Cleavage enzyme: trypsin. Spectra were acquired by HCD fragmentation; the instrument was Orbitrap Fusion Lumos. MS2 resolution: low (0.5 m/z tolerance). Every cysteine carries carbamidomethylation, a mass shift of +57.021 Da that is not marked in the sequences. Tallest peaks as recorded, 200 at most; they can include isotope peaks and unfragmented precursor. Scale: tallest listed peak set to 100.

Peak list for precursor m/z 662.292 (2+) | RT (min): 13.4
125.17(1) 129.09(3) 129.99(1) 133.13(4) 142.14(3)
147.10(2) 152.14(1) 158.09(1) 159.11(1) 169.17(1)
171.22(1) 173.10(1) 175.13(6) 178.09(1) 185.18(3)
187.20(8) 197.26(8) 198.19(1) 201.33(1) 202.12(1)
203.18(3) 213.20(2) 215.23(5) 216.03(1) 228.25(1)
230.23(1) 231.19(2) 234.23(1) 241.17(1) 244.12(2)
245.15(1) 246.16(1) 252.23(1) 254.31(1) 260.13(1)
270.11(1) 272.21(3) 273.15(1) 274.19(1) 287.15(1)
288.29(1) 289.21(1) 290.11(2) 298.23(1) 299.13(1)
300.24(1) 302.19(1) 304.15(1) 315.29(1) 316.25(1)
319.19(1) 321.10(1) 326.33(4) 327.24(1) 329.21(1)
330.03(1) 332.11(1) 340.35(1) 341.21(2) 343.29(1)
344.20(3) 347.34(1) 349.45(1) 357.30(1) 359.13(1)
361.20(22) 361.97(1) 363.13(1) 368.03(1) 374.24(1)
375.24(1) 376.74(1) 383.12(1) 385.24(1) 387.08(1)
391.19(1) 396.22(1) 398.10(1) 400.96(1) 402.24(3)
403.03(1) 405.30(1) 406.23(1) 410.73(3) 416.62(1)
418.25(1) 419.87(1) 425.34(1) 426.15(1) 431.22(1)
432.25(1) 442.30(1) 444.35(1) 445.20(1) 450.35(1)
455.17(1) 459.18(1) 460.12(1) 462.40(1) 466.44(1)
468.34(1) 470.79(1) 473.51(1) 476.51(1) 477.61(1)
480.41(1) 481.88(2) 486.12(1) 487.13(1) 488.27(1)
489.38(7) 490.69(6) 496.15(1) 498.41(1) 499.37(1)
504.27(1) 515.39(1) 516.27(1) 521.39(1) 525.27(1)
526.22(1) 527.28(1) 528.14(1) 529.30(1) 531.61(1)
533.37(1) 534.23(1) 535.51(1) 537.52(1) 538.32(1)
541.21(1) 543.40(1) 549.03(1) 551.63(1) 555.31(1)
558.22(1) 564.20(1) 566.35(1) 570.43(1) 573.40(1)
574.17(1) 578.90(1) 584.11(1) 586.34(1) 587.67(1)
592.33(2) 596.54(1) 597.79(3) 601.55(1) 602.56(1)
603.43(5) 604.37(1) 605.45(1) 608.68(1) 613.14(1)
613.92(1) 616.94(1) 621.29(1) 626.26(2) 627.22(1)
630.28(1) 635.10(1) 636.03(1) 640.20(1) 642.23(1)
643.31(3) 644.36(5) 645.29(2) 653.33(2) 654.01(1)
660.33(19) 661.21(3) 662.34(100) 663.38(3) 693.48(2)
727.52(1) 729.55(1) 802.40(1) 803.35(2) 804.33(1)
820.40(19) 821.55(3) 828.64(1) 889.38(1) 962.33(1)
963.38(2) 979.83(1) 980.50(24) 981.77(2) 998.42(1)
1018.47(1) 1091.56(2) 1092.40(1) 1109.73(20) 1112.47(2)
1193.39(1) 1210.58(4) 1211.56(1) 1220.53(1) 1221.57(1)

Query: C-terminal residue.
Arginine, symbol R.

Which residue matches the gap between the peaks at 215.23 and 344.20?
That is a gap of 128.97, so it matches glutamate (E) (residue mass 129.04).

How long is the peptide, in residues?
A total of 11 residues.

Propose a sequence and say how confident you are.
LTECCGNSNLR (prob. 99%)

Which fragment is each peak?
y8+ (980.50) | y9+ (1109.73) | y7+ (820.40) | b2-H2O+ (197.26) | a2+ (187.20) | y4+ (489.38) | y1+ (175.13) | y8++ (490.69) | y5+ (603.43) | b2+ (215.23) | y10+ (1210.58) | b3-H2O+ (326.33) | y3+ (402.24) | y7++ (410.73) | y7+ isotope (821.55) | y6-NH3+ (643.31) | b3+ (344.20) | y8-H2O++ (481.88) | precursor-H2O++ (653.33) | y9-H2O+ (1091.56) | b4+ (504.27) | y2+ (288.29) | y9-H2O+ isotope (1092.40) | y10+ isotope (1211.56) | a3+ (316.25) | y5+ isotope (604.37) | b9-H2O+ (1018.47) | y7-H2O+ (802.40)

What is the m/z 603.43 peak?
The m/z 603.43 peak is y5+, meaning the last 5 residues (NSNLR), charge 1+.

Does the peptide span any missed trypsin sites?
Zero.

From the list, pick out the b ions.
b2, b3 and b4.

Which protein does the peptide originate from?
Puratrophin-1 (PLEKHG4, Q58EX7, Homo sapiens), residues 981 to 991.